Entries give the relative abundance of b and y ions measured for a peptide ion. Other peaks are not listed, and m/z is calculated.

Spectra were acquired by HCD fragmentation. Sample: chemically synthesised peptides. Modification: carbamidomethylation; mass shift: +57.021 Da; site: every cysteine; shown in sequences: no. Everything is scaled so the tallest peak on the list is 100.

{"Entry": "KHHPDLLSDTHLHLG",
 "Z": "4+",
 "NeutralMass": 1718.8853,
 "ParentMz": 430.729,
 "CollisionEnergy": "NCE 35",
 "Mz": [189.12,266.16,288.67,308.15,339.19,364.70,396.70,403.22,421.24,439.27,439.90,440.22,464.75,496.76,522.27,553.30,572.79,576.33,610.82,615.30,641.32,677.37,728.38,792.40,879.43,992.52],
 "RelativeIntensity": [100,58,55,41,99,33,9,94,24,56,22,56,8,27,16,14,12,40,12,17,30,22,20,14,81,34],
 "ann": ["y2","b2","y5++","b5++","y6++","b6++","y7++","b3","b7++","y4","y12+++","y8++","b8++","y9++","b9++","y10++","b10++","y5","y11++","b5","b11++","y6","b6","y7","y8","y9"]}

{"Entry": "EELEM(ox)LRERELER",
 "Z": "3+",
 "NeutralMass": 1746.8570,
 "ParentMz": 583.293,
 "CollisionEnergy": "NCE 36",
 "Mz": [175.12,259.09,304.16,351.70,372.18,416.22,417.25,494.27,546.29,550.81,688.85,745.39,787.38],
 "RelativeIntensity": [100,54,2,29,9,13,15,5,21,9,3,6,9],
 "ann": ["y1","b2","y2","y5++","b3","y6++","y3","y7++","y4","y8++","y10++","y11++","b12++"]}

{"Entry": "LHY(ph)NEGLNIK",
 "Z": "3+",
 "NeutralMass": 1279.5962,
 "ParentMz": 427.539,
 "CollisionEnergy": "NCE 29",
 "Mz": [147.11,244.17,251.15,260.20,304.62,369.14,374.24,487.32,494.18,511.21,544.35,608.22,673.39,794.29],
 "RelativeIntensity": [77,14,42,40,18,9,100,47,43,5,77,53,6,17],
 "ann": ["y1","y4++","b2","y2","b4++","b5++","y3","y4","b3","b8++","y5","b4","y6","b6"]}

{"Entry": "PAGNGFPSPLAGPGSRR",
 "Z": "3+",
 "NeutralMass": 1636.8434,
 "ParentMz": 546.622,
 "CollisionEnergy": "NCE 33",
 "Mz": [169.10,175.12,226.12,286.67,315.18,340.16,350.70,397.18,455.76,544.25,547.81,572.33,621.34,629.35,649.85,700.38,706.87,728.34,735.38,770.90,910.52,1094.61],
 "RelativeIntensity": [21,9,9,3,3,5,3,1,13,4,82,3,14,6,30,4,15,2,100,89,4,4],
 "ann": ["b2","y1","b3","y5++","y6++","b4","y7++","b5","y9++","b6","y11++","y5","y12++","y6","y13++","y7","y14++","b8","y15++","y16++","y9","y11"]}

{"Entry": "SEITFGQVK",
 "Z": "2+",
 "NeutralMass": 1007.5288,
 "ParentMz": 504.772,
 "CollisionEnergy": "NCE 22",
 "Mz": [147.11,217.08,330.17,396.73,431.21,431.26,461.26,578.33,679.38,792.46,862.43],
 "RelativeIntensity": [8,73,21,24,7,18,3,32,100,88,4],
 "ann": ["y1","b2","b3","y7++","b4","y4","y8++","y5","y6","y7","b8"]}

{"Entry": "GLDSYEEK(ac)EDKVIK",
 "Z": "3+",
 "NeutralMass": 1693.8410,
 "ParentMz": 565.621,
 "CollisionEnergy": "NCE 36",
 "Mz": [147.11,171.11,260.20,286.14,359.27,373.17,451.27,487.36,515.79,580.31,602.39,661.85,705.36,731.43,762.88,794.32,901.54,964.43,1030.58,1159.62,1322.68],
 "RelativeIntensity": [88,100,66,22,25,11,13,43,12,15,29,39,21,52,37,10,51,4,68,55,7],
 "ann": ["y1","b2","y2","b3","y3","b4","y7++","y4","y8++","y9++","y5","y10++","y11++","y6","y12++","b7","y7","b8","y8","y9","y10"]}